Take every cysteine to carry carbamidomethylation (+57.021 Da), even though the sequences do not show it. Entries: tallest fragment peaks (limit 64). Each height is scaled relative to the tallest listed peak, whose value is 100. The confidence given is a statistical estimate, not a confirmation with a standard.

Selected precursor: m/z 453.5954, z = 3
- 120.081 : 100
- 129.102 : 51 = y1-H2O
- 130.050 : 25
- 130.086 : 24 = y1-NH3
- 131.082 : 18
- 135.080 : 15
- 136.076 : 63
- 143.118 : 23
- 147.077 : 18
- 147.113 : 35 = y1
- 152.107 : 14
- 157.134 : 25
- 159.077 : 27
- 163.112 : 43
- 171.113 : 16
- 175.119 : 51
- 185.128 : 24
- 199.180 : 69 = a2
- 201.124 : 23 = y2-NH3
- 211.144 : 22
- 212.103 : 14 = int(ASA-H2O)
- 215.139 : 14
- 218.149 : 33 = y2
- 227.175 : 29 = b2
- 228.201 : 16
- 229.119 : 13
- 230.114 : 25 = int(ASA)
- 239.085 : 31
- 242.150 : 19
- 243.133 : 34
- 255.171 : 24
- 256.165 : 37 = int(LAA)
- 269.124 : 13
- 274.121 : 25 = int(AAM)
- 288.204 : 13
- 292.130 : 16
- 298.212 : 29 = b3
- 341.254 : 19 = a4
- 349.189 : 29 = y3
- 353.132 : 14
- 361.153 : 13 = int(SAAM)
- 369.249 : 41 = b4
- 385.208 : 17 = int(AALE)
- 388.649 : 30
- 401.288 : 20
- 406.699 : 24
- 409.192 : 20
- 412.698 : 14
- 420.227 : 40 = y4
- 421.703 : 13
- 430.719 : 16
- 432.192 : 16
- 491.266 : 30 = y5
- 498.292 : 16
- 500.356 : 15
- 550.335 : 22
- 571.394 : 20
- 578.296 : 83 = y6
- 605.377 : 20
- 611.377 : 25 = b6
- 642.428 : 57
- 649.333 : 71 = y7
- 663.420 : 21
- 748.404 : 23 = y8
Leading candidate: LLAALEVASAAMAK
Probability: 0.99
Modified residues: none
Elemental formula: C60H107N15O18S
Intensity explained: 44%
Cleavages seen: 11 of 13
Source protein: Serine/threonine-protein kinase ULK3 (ULK3, Q6PHR2)
Location: 376-389
Organism: Homo sapiens
Order taken from the database: L5-E6

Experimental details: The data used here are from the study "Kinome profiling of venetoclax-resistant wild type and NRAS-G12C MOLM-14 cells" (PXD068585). Species of origin: Homo sapiens. Cleavage enzyme: trypsin. The measurements used Q Exactive HF as the mass spectrometer and HCD for fragmentation.